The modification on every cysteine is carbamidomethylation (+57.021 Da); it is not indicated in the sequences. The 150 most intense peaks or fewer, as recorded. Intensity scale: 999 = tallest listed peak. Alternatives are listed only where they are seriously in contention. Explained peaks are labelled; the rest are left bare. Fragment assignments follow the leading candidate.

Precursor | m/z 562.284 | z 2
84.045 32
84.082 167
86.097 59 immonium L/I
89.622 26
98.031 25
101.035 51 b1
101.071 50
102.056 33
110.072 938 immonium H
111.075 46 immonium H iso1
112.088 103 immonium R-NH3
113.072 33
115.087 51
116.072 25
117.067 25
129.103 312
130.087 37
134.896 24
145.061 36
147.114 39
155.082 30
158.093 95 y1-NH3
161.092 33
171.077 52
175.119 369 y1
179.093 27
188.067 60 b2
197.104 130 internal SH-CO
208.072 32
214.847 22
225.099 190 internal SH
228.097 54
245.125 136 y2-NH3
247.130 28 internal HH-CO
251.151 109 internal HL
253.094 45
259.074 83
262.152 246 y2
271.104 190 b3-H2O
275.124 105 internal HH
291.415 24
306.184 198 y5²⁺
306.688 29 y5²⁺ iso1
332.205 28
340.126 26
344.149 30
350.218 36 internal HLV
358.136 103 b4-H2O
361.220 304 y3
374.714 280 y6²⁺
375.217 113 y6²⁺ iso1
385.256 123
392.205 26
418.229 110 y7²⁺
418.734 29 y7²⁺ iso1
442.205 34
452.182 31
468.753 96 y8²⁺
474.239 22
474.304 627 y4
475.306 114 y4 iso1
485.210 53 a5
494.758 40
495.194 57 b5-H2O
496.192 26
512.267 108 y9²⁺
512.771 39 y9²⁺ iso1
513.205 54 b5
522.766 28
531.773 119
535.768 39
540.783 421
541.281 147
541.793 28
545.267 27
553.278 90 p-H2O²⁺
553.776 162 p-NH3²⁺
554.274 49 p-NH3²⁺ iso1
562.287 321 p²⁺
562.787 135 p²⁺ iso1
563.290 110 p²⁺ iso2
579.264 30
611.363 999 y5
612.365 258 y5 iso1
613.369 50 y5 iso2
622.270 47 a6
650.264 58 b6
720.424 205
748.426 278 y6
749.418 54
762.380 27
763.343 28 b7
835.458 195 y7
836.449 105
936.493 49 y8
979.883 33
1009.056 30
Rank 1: (carb)-GSTSHHLVSR (prob. 99%)
Mods: carbamylation on the N-terminus | Calculated monoisotopic mass: 1122.5530 Da | Share of listed intensity explained: 73% | Cleavages seen: 9 of 9 | Protein match: Apolipoprotein B-100 (APOB, P04114) | Protein positions: 1948-1957 | Species: Homo sapiens | Order not fixed by the main ion series: none

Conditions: This sample is of Homo sapiens origin. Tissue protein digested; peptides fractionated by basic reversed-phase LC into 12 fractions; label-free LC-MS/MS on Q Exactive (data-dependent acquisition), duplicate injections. Sample details: material: lung tissue; clinical group: adjacent non-tumor lung; method: label-free LC-MS/MS, Q Exactive, basic reversed-phase fractionation; fraction: bRPLC fraction 03. Digested with trypsin. How were the ions fragmented? By HCD.